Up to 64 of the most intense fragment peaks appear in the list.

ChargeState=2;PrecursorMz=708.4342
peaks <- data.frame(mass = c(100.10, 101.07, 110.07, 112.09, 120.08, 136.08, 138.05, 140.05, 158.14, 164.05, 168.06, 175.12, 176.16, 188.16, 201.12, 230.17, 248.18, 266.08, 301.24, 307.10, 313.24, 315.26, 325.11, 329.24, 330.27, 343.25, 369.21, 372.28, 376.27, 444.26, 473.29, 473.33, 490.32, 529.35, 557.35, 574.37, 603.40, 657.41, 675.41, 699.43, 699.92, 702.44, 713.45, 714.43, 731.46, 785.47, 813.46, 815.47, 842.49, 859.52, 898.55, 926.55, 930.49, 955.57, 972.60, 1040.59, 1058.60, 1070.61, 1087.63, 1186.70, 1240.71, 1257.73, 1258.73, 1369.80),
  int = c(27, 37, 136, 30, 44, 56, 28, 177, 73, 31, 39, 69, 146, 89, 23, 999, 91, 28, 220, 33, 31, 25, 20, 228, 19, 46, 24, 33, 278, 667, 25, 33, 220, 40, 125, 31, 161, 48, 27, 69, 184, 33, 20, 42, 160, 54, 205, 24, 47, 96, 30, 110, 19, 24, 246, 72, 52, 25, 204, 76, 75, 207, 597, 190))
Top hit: [TMT6plex]-VDLQQLNK[TMT6plex] (firm, 99%)
Mass error: -0.8 ppm
Intensity explained: 62%
Bond coverage: 7 of 7
Precursor neutral mass: 1414.854 Da
Order not shown by the fragments: none
Fragment assignments:
mz,ion
101.07,imm. Q
230.17,cleaved tag
301.24,a1
329.24,b1
376.27,y1
444.26,b2
473.29,y2-NH3
490.32,y2
529.35,a3
557.35,b3
603.40,y3
699.43,p-H2O++
699.92,p-NH3++
713.45,y4-H2O
714.43,y4-NH3
731.46,y4
785.47,a5
813.46,b5
842.49,y5-NH3
859.52,y5
898.55,a6
926.55,b6
955.57,y6-NH3
972.60,y6
1040.59,b7
1087.63,y7

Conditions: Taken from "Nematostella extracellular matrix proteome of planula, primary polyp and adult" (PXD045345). The analysed material came from Nematostella vectensis. Peptides were produced with trypsin as the protease. Which instrument? Q Exactive.